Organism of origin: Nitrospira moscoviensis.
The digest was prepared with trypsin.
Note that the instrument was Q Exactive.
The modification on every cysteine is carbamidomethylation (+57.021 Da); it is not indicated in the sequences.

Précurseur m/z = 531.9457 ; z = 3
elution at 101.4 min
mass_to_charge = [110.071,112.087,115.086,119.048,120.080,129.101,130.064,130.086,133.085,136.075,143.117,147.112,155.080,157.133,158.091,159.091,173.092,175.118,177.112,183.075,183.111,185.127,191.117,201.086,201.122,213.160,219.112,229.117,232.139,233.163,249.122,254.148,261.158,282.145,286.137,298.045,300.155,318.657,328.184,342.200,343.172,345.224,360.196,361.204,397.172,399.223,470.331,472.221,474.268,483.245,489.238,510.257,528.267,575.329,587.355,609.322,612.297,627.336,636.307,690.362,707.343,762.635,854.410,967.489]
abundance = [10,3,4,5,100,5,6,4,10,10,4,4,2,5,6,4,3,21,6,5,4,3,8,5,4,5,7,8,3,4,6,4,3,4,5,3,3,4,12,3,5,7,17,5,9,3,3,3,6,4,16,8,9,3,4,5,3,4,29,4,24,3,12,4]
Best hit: EAVDLVLFAFEQGR (prob. 0.99)
Modifications: none | Formula: C73H112N18O22 | Mass error: -2.9 ppm | Intensity explained: 71% | Backbone bonds with an ion: 11 of 13 | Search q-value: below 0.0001 | Protein: UDP-glucose 4-epimerase (capD, A0A0K2GG11) | Neutral mass: 1592.815 Da | Stretches of unproven order: E1-A2, D4-L5
Fragment ions: 112.087 -> R-NH3 immonium, 120.080 -> F immonium, 158.091 -> y1-NH3, 173.092 -> a2, 175.118 -> y1, 183.075 -> b2-H2O, 191.117 -> internal FA-CO, 201.086 -> b2, 201.122 -> internal DL-CO, 213.160 -> internal LV, 219.112 -> internal FA, 229.117 -> internal DL, 232.139 -> y2, 233.163 -> internal LF-CO, 261.158 -> internal LF, 282.145 -> b3-H2O, 286.137 -> internal AVD, 300.155 -> b3, 318.657 -> y5(2+), 328.184 -> internal VDL, 343.172 -> y3-NH3, 360.196 -> y3, 397.172 -> b4-H2O, 399.223 -> internal AVDL, 489.238 -> y4, 510.257 -> b5-H2O, 528.267 -> b5, 609.322 -> b6-H2O, 627.336 -> b6, 636.307 -> y5, 707.343 -> y6, 854.410 -> y7, 967.489 -> y8